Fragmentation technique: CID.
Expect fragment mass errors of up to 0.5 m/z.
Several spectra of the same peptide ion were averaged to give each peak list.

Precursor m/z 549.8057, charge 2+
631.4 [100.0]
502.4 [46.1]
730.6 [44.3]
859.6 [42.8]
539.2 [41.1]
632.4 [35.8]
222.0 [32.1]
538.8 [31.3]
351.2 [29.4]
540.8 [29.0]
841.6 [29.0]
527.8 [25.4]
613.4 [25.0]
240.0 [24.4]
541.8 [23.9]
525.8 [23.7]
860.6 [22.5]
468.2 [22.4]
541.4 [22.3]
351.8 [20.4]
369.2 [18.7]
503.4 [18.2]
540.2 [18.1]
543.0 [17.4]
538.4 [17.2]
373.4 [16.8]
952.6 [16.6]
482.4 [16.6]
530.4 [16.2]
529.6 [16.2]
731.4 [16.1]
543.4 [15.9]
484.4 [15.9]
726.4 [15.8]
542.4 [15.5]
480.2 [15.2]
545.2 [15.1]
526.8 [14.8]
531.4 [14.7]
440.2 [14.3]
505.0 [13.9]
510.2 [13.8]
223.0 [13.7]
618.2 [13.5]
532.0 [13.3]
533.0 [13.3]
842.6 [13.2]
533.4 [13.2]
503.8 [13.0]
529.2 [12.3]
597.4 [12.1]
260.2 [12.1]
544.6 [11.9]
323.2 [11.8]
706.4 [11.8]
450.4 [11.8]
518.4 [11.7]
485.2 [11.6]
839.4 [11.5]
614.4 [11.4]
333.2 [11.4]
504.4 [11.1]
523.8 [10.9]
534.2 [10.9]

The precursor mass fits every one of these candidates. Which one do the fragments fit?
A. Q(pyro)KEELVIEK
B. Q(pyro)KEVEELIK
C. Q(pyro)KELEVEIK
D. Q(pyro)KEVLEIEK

Q(pyro)KEVEELIK, labeled B. Ion types: b and y; matched: 5 for A, 13 for B, 8 for C and 8 for D.

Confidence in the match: 99%
Annotated peaks: b2-18 (222.0) | b2 (240.0) | y2 (260.2) | b3-18 (351.2) | b3 (369.2) | y3 (373.4) | b4 (468.2) | y4 (502.4) | y4+i (503.4) | parent-18(2+) (540.8) | b5 (597.4) | y5 (631.4) | y5+i (632.4) | b6 (726.4) | y6 (730.6) | y6+i (731.4) | b7 (839.4) | y7 (859.6) | y7+i (860.6) | b8 (952.6)